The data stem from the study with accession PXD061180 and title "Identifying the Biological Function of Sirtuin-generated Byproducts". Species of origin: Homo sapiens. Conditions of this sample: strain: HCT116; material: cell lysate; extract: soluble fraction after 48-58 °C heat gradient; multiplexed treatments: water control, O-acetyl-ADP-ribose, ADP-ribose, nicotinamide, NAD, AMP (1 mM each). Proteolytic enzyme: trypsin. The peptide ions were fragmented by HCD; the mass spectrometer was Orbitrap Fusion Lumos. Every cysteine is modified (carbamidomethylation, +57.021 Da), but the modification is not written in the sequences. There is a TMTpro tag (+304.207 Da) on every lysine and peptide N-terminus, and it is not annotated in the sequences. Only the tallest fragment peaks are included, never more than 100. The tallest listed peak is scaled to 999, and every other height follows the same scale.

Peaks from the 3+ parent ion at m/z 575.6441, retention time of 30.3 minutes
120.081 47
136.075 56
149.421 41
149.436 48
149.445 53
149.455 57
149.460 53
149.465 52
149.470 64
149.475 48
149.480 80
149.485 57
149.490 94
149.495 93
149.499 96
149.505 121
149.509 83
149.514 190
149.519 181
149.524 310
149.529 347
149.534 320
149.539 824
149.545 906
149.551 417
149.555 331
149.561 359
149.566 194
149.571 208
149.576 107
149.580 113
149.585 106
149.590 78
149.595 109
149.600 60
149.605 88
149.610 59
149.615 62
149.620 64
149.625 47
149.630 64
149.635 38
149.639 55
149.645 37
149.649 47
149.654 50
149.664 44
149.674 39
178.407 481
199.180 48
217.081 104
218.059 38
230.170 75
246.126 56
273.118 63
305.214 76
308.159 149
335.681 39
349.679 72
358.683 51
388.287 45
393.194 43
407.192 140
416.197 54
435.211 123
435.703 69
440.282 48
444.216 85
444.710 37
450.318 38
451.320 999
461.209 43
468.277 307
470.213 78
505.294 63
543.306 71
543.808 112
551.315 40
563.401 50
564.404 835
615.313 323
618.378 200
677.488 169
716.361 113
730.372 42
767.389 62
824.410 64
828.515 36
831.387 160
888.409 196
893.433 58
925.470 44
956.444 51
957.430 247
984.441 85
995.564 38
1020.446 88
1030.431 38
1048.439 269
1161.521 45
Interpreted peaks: immonium Y 136.075 | whole tag 305.214 | a1 440.282 | y1 451.320 | b1 468.277 | b2-CH4SO 551.315 | y2 564.404 | b2 615.313 | y3 677.488 | b3 716.361 | b4-CH4SO 767.389 | b5-CH4SO 824.410 | b4 831.387 | b5 888.409 | b6-CH4SO 984.441 | a6 1020.446 | b6-H2O 1030.431 | b6 1048.439 | b7 1161.521
Top hit: YM(ox)TDGCLLK 0.99
PTMs: oxidation on M2
Error: -1.7 ppm
Bond coverage: 8 of 8
From protein: Probable ATP-dependent RNA helicase DHX40 (DHX40, Q8IX18)
Species: Homo sapiens
Residues whose order the peaks leave open: none